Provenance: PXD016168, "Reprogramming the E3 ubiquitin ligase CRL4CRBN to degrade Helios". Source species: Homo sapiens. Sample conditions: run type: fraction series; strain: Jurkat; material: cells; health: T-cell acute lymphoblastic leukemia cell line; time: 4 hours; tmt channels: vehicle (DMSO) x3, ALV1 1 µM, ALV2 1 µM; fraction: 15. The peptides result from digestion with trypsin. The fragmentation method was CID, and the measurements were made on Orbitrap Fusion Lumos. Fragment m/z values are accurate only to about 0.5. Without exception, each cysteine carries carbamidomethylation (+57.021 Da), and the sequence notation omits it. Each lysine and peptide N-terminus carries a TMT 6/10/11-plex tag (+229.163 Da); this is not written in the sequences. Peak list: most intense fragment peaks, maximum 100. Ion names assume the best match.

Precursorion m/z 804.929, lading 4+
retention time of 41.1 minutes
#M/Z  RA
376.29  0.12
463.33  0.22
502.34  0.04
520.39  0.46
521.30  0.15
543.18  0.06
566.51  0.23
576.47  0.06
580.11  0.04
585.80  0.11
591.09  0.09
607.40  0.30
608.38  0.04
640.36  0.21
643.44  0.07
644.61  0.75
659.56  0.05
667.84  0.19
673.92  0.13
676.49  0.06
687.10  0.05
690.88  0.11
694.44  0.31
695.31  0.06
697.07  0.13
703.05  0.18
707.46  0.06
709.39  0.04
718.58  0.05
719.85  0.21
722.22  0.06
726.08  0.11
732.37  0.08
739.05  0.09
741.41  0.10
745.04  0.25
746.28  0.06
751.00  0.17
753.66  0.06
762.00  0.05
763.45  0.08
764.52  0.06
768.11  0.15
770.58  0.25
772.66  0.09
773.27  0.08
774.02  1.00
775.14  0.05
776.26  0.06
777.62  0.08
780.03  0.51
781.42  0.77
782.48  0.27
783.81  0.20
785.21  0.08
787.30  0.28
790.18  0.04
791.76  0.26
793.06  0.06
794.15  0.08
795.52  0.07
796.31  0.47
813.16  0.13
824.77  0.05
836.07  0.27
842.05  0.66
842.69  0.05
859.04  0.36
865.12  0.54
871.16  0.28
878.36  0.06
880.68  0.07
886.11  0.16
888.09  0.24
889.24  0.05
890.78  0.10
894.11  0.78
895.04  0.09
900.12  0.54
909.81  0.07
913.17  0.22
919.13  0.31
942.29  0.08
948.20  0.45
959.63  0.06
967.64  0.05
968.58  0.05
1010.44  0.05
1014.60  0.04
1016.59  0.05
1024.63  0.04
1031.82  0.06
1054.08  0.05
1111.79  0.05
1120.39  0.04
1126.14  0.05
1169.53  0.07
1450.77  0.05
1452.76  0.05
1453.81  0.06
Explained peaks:
y1	376.29
y2	463.33
y3	520.39
y4	607.40
y5	694.44
y6	781.42
y8	967.64
y9	1024.63
y14(2+)	796.31
b7(2+)	566.51
b11(2+)	770.58
b13(3+)	585.80
b14(2+)	959.63
b14(3+)	640.36
b15(3+)	673.92
b16(3+)	703.05
b18(3+)	751.00
b19(3+)	780.03
b21(3+)	842.05
b22(3+)	871.16
b23(3+)	900.12
b24(3+)	919.13
b25(3+)	948.20
y3-H2O	502.34
y5-H2O	676.49
y6-H2O	763.45
y3 isotope	521.30
y4 isotope	608.38
y5 isotope	695.31
y6 isotope	782.48
Call: GTVMVGKPSSHSQYTSSGSVSSSGSK (firm)
Mods: only the fixed ones
Molecular formula: C127[13C]12H229N34[15N]3O47S
Theoretical neutral mass: 3215.6701 Da
Matched intensity: 44%
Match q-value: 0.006
Source protein: Mediator of RNA polymerase II transcription subunit 1 (MED1, Q15648)
Neutral mass: 3215.687 Da
Order not fixed by the main ion series: G1-K7, P8-H11